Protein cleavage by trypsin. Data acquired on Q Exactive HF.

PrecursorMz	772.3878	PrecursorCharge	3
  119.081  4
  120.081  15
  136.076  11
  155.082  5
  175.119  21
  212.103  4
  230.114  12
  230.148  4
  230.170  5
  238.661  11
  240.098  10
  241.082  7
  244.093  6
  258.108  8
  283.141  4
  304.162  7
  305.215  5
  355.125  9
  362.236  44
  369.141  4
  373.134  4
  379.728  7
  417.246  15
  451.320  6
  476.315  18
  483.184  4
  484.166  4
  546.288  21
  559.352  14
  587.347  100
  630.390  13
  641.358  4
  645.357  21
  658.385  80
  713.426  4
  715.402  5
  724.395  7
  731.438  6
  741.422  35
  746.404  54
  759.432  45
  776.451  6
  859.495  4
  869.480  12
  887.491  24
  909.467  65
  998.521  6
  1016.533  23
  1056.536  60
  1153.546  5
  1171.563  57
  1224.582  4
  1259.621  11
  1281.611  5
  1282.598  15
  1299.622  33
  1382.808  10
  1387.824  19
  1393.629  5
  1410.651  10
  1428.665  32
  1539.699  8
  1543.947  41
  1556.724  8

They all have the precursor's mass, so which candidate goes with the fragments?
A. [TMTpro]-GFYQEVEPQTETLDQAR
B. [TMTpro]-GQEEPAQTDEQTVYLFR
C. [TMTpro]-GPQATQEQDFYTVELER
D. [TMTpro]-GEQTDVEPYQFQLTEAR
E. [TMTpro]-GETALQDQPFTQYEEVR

(C)
Match counts for b and y ions: 2 for A, 2 for B, 19 for C, 2 for D and 4 for E.

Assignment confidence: 99%
What each peak is:
- 175.119: y1
- 304.162: y2
- 417.246: y3
- 546.288: y4
- 645.357: y5
- 746.404: y6
- 909.467: y7
- 1056.536: y8
- 1171.563: y9
- 1299.622: y10
- 1428.665: y11
- 1556.724: y12
- 362.236: b1
- 587.347: b3
- 658.385: b4
- 759.432: b5
- 887.491: b6
- 1016.533: b7
- 1259.621: b9
- 1153.546: y9-18
- 1281.611: y10-18
- 1282.598: y10-17
- 1410.651: y11-18
- 1539.699: y12-17
- 641.358: b4-17
- 741.422: b5-18
- 869.480: b6-18
- 998.521: b7-18
- 559.352: a3
- 630.390: a4
- 731.438: a5
- 859.495: a6
- 212.103: internal TQ-18
- 230.114: internal TQ
- 240.098: internal QE-18
- 244.093: internal QD
- 258.108: internal QE
- 355.125: internal EQD-18
- 373.134: internal EQD
- 120.081: Imm-F
- 136.076: Imm-Y
- 305.215: intact tag